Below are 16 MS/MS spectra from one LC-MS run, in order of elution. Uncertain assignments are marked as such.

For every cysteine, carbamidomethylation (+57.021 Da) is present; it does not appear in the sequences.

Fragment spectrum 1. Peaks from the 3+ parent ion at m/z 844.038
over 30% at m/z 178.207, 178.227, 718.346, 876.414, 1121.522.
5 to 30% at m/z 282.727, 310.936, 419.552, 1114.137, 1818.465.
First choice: NAK[+114.0429]SSGNSSSSGSGSGSTSAGSSSPGAR [about even]
Measured neutral mass: 2529.092 Da
Marked peaks: 718.346 = y8, 876.414 = y10, 1121.522 = y13

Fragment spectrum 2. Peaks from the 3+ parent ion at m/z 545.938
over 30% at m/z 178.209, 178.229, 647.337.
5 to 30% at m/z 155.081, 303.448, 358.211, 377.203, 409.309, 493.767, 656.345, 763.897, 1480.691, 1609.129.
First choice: EATFSNPK[+114.0429]TTSPNK [about even]
Measured neutral mass: 1634.792 Da
Marked peaks: 358.211 = y3, 647.337 = y6, 493.767 = y8 2+

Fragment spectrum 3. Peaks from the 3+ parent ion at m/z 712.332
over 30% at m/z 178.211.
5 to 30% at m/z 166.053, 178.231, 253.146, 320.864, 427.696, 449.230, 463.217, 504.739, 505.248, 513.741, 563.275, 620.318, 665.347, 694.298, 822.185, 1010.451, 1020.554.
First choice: HYRGPAGDATVASEK[+114.0429]ESVM[+15.9949] [highly likely]
Chemical formula: C88H139N27O33S
Measured neutral mass: 2133.974 Da
Marked peaks: 166.053 = y1, 1010.451 = y8, 427.696 = b8 2+, 463.217 = b9 2+, 513.741 = b10 2+, 563.275 = b11 2+, 504.739 = b10-H2O 2+

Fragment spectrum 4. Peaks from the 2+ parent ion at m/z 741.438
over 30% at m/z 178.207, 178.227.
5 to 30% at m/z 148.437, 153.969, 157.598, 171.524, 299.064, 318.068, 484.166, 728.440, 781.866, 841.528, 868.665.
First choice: IDGK[+114.0429]IIIENKPK [about even]
Measured neutral mass: 1480.861 Da
Marked peaks: 728.440 = y6, 841.528 = y7

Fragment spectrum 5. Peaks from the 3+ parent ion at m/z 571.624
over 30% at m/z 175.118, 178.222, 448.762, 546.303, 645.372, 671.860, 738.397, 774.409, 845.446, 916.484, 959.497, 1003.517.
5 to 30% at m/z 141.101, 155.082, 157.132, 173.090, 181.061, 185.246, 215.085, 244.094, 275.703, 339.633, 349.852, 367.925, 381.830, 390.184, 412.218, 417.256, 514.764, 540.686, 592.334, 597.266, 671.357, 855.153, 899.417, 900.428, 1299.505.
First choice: QDQPGALSAAEVEK[+114.0429]R [almost certain]
Chemical formula: C70H117N23O27
Measured neutral mass: 1711.850 Da
Marked peaks: 175.118 = y1, 417.256 = y2, 546.303 = y3, 645.372 = y4, 774.409 = y5, 845.446 = y6, 916.484 = y7, 1003.517 = y8, 671.357 = y12 2+, 244.094 = b2, 597.266 = b6, 155.082 = int. PG, 671.860 = y12 2+ iso1

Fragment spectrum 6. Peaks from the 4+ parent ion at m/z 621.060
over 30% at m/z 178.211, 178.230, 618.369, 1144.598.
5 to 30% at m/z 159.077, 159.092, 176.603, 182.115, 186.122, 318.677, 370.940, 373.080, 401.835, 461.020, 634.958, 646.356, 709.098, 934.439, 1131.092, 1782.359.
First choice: SAAHSPLDTSK[+114.0429]QPLCQLWAEK [about even]
Measured neutral mass: 2480.211 Da
Marked peaks: 646.356 = y5, 934.439 = y7, 1144.598 = y9, 159.077 = b2, 159.092 = immonium W

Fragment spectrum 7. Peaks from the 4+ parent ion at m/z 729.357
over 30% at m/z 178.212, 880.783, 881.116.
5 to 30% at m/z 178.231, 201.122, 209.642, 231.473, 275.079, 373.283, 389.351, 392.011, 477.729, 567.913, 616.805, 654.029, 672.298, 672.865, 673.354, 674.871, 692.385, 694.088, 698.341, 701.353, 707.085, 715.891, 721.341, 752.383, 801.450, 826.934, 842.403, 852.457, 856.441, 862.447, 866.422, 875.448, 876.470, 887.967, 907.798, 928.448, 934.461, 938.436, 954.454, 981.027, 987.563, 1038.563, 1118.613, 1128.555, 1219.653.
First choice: NCGQTVHDEVANK[+114.0429]QTMEELKDLLK [highly likely]
Chemical formula: C120H200N36O44S2
Measured neutral mass: 2913.399 Da
Marked peaks: 373.283 = y3, 987.563 = y8, 1118.613 = y9, 1219.653 = y10, 852.457 = y13 2+, 887.967 = y14 2+, 752.383 = y18 3+, 880.783 = y22 3+, 275.079 = b2, 881.116 = y22 3+ iso1

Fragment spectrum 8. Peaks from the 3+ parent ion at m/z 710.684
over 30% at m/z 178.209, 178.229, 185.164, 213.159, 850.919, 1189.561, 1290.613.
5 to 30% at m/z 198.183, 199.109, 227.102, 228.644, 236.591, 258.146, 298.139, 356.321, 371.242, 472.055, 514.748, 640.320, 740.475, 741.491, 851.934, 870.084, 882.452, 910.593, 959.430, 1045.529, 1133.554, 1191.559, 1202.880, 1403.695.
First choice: VLGCPEALTGSYK[+114.0429]SMFQK [highly likely]
Chemical formula: C93H148N24O29S2
Measured neutral mass: 2129.030 Da
Marked peaks: 640.320 = y5, 882.452 = y6, 1045.529 = y7, 1189.561 = y9, 1290.613 = y10, 1403.695 = y11, 850.919 = y14 2+, 959.430 = y16 2+, 213.159 = b2, 258.146 = y2-NH3, 514.748 = y7-NH3 2+, 185.164 = a2, 199.109 = int. PE-CO, 227.102 = int. PE, 298.139 = int. PEA

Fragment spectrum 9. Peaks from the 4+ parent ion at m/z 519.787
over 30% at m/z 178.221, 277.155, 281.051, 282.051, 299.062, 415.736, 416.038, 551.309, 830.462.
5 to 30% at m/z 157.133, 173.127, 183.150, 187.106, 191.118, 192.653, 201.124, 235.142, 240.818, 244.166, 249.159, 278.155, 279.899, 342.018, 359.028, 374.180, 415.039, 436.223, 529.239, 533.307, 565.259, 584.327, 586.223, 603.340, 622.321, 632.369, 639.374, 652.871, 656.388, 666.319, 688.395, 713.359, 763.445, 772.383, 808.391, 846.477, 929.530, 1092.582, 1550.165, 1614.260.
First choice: MK[+114.0429]PLMGVIYVPLTDKEK [highly likely]
Chemical formula: C94H158N22O26S2
Measured neutral mass: 2075.119 Da
Marked peaks: 830.462 = y7, 415.736 = y7 2+, 929.530 = y8, 1092.582 = y9, 603.340 = y10 2+, 652.871 = y11 2+, 374.180 = b2, 584.327 = b4, 772.383 = b6, 436.223 = b7 2+

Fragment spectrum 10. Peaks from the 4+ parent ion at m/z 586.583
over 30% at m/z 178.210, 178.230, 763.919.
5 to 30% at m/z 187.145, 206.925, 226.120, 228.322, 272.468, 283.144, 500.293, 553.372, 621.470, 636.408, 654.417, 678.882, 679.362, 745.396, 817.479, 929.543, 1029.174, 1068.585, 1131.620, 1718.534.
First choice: KLTPITYPQGLAMAK[+114.0429]EIGAVK [highly likely]
Chemical formula: C106H179N27O30S
Measured neutral mass: 2342.303 Da
Marked peaks: 929.543 = y8, 1131.620 = y10, 763.919 = y14 2+, 553.372 = b5, 654.417 = b6, 817.479 = b7, 636.408 = b6-H2O

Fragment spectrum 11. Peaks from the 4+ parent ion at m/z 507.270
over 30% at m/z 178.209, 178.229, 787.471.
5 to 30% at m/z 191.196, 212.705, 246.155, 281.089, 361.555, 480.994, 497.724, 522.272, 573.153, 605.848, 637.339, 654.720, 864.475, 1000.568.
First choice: K[+114.0429]LRPLYDIPYMFEAR [highly likely]
Chemical formula: C94H144N24O24S
Measured neutral mass: 2025.051 Da
Marked peaks: 246.155 = y2, 522.272 = y4, 1000.568 = b7, 605.848 = b9 2+

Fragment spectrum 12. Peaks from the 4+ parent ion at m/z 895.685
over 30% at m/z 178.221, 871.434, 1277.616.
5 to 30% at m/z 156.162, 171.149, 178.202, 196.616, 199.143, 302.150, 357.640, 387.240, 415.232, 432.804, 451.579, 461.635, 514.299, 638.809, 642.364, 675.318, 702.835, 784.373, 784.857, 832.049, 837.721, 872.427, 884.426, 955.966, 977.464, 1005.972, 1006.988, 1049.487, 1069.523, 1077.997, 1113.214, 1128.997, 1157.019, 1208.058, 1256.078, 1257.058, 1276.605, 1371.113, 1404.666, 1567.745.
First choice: VVPGFIVQGGDPTGTGSGGESIYGAPFK[+114.0429]DEFHSR [highly likely]
Chemical formula: C159H235N43O52
Measured neutral mass: 3578.711 Da
Marked peaks: 675.318 = y5, 1276.605 = y9, 638.809 = y9 2+, 1404.666 = y11, 702.835 = y11 2+, 1567.745 = y12, 784.373 = y12 2+, 884.426 = y14 2+, 977.464 = y16 2+, 1005.972 = y17 2+, 1049.487 = y18 2+, 1077.997 = y19 2+, 1157.019 = y21 2+, 1256.078 = y23 2+, 837.721 = y23 3+, 199.143 = b2, 171.149 = a2, 302.150 = int. PGF, 415.232 = int. PGFI, 514.299 = int. PGFIV, 642.364 = int. PGFIVQ, 1277.616 = y9 iso1

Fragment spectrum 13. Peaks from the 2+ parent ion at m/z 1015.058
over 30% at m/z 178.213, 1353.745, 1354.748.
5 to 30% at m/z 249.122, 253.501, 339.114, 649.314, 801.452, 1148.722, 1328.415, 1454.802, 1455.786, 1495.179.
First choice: TFVNITPAEVGVLVGK[+114.0429]DR [about even]
Measured neutral mass: 2028.101 Da
Marked peaks: 801.452 = y6, 1353.745 = y12, 1454.802 = y13, 249.122 = b2, 1354.748 = y12 iso1

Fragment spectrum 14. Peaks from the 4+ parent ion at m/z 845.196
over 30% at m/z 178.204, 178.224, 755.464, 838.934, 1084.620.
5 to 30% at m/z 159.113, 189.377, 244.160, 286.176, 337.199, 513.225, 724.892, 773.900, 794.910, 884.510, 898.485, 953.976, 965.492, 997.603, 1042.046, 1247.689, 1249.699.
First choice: SVVLMSHLGRPDGVPMPDK[+114.0429]YSLEPVAVELK [highly likely]
Chemical formula: C150H245N39O45S2
Measured neutral mass: 3376.755 Da
Marked peaks: 755.464 = y7, 884.510 = y8, 997.603 = y9, 1084.620 = y10, 1247.689 = y11, 965.492 = y16 2+, 773.900 = y27 4+, 286.176 = b3, 724.892 = b14 2+, 838.934 = b16 2+, 159.113 = a2

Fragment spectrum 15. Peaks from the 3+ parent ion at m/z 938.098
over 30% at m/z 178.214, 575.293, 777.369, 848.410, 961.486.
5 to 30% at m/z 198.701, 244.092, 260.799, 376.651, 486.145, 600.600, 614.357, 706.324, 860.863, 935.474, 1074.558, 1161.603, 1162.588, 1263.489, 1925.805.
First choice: NEMNCK[+114.0429]EDQFQLSLLAAMGNTQR [highly likely]
Chemical formula: C114H186N36O41S3
Measured neutral mass: 2811.272 Da
Marked peaks: 575.293 = y5, 706.324 = y6, 777.369 = y7, 848.410 = y8, 961.486 = y9, 1074.558 = y10, 1161.603 = y11, 244.092 = b2, 1263.489 = b9, 860.863 = b13-H2O 2+

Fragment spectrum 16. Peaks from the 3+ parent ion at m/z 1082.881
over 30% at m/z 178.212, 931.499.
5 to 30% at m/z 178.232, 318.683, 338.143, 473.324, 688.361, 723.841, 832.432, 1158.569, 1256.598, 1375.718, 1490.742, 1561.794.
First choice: [+42.0106]-AHSPVAVQVPGMQNNIADPEELFTK[+114.0429]LER [about even]
Measured neutral mass: 3245.621 Da
Marked peaks: 1375.718 = y10, 688.361 = y10 2+, 1490.742 = y11, 1561.794 = y12, 1158.569 = y19 2+, 338.143 = b3, 832.432 = b8, 931.499 = b9

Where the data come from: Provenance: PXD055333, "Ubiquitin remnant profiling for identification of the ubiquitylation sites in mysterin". Source organism: Homo sapiens. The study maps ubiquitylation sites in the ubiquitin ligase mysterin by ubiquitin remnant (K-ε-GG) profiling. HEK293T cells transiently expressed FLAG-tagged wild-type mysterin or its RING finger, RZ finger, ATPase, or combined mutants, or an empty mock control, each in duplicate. Sample details: strain: HEK293T; material: cells; genotype: mysterin ATPase mutant (K2426A/K2775A) overexpression; extract: K-ε-GG ubiquitin remnant peptide enrichment. Digestion was done with trypsin. Spectra were acquired by HCD fragmentation; the instrument was Orbitrap Fusion Lumos.